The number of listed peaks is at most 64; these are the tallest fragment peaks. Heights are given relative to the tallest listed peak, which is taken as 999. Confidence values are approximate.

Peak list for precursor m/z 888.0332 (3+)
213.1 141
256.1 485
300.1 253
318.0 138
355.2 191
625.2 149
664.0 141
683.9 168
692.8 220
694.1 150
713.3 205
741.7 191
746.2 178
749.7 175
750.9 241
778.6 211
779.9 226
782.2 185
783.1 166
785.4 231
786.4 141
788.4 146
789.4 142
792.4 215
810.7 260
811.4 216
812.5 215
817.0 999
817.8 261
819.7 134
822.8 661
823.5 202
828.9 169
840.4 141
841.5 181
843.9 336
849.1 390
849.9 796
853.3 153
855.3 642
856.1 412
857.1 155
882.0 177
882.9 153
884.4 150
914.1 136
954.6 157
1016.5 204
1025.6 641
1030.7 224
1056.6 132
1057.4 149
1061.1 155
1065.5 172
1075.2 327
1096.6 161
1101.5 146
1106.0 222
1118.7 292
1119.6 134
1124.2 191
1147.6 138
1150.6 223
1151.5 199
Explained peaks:
- 256.1: y2
- 355.2: y3
- 713.3: y6
- 741.7: y12++
- 849.9: y14++
- 318.0: b3
- 1065.5: b9
- 788.4: b13++
- 853.3: y8-H3PO4
- 1118.7: y10-H3PO4
- 692.8: y12-H3PO4++
- 213.1: b2-H2O
- 300.1: b3-H2O or y5++
- 855.3: precursor-H3PO4+++
- 1119.6: y10-H3PO4 iso1
Best hit: ETSVS[+79.9663]K[+8.0142]EDTDHEEK[+8.0142]AS[+79.9663]NEDVTK[+8.0142]
Confidence in the match: 65%
Other candidates: ETS[+79.9663]VSK[+8.0142]EDTDHEEK[+8.0142]AS[+79.9663]NEDVTK[+8.0142] [15%]; ETSVSK[+8.0142]EDT[+79.9663]DHEEK[+8.0142]AS[+79.9663]NEDVTK[+8.0142] [10%]; ET[+79.9663]SVSK[+8.0142]EDTDHEEK[+8.0142]AS[+79.9663]NEDVTK[+8.0142] [5%]
Protein: PC4 and SFRS1-interacting protein (PSIP1, O75475)

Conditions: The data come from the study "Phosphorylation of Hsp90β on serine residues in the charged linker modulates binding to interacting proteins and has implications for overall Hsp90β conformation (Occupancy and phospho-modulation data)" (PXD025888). Organism(s): Homo sapiens. The peptides were measured on Orbitrap Fusion. Fragment m/z values are accurate only to about 0.5.